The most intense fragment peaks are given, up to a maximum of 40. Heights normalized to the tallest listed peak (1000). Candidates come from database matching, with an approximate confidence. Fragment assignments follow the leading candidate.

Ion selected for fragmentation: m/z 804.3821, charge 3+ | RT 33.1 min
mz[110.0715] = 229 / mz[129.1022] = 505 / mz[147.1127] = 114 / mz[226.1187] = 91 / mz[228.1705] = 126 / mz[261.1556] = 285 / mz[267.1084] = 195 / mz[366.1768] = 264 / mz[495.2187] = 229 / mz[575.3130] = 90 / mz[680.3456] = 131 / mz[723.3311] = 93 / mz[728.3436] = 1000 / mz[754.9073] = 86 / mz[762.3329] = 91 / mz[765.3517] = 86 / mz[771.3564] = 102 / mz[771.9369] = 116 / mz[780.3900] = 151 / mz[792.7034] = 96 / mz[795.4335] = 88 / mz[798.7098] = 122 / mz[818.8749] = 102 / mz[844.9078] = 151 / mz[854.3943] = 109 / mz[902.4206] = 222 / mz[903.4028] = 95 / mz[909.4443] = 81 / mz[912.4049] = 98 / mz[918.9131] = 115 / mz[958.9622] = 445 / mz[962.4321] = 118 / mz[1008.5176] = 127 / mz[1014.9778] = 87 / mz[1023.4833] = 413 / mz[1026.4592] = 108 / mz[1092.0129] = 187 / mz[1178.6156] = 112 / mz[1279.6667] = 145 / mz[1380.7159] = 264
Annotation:
y1: 147.1127
y2: 261.1556
y5: 575.3130
y12++: 680.3456
y14++: 780.3900
y15++: 844.9078
y16++: 902.4206
y17++: 958.9622
y18++: 1023.4833
y19++: 1092.0129
y19+++: 728.3436
y20+++: 771.3564
b3: 366.1768
b4: 495.2187
b6: 723.3311
b13++: 762.3329
b14++: 818.8749
b15++: 854.3943
b16++: 918.9131
b17++: 962.4321
b18++: 1026.4592
y1-H2O: 129.1022
y18-NH3++: 1014.9778
precursor-NH3+++: 798.7098
internal Q(deam)H: 267.1084
immonium H: 110.0715
Peptide matches:
#1 VQ(deam)HELDEAEERADIAESQVNK (0.98)
Modified residues: deamidation on Q2
Molecular formula: C99H159N29O41
Bond coverage: 16 of 20
Measured neutral mass: 2410.124 Da
Order taken from the database: A8-E9, E10-D13

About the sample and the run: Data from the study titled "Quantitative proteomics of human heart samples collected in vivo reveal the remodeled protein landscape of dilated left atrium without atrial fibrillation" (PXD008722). organism=Homo sapiens. Conditions of this sample: material: right atrium biopsy; clinical group: mitral valve regurgitation; fraction: 5. Proteins were cut into peptides with trypsin. The spectra come from Q Exactive, and fragmentation was by HCD.